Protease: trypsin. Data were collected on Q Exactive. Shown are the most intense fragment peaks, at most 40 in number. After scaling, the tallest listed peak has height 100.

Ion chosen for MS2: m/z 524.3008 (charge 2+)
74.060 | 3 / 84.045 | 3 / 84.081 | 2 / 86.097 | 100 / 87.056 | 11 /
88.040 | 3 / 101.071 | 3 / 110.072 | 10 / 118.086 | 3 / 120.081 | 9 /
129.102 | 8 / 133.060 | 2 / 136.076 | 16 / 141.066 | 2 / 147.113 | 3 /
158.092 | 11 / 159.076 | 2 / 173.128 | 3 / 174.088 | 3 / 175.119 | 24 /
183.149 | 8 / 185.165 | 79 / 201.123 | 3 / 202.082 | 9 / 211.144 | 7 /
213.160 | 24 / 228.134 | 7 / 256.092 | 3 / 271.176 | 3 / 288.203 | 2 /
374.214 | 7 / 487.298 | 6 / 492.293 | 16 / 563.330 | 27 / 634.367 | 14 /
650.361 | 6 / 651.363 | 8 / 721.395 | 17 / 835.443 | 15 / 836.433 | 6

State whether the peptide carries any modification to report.
No, none to report.

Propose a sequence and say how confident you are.
VLNSAAGFLR
Assignment confidence: 99%

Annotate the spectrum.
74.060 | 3 ? / 84.045 | 3 ? / 84.081 | 2 ? / 86.097 | 100 Imm-L/I / 87.056 | 11 Imm-N /
88.040 | 3 ? / 101.071 | 3 ? / 110.072 | 10 ? / 118.086 | 3 ? / 120.081 | 9 Imm-F /
129.102 | 8 ? / 133.060 | 2 ? / 136.076 | 16 ? / 141.066 | 2 int(SA-H2O) / 147.113 | 3 ? /
158.092 | 11 y1-NH3 / 159.076 | 2 int(SA) / 173.128 | 3 ? / 174.088 | 3 int(NS-CO) / 175.119 | 24 y1 /
183.149 | 8 ? / 185.165 | 79 a2 / 201.123 | 3 ? / 202.082 | 9 int(NS) / 211.144 | 7 ? /
213.160 | 24 b2 / 228.134 | 7 int(LN) / 256.092 | 3 ? / 271.176 | 3 y2-NH3 / 288.203 | 2 y2 /
374.214 | 7 ? / 487.298 | 6 ? / 492.293 | 16 y4 / 563.330 | 27 y5 / 634.367 | 14 y6 /
650.361 | 6 ? / 651.363 | 8 ? / 721.395 | 17 y7 / 835.443 | 15 y8 / 836.433 | 6 ?

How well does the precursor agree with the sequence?
Referenced to the computed m/z of 524.3009, the error is -0.2 ppm.

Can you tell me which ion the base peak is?
m/z 86.097 = Imm-L/I; the immonium ion of leucine or isoleucine.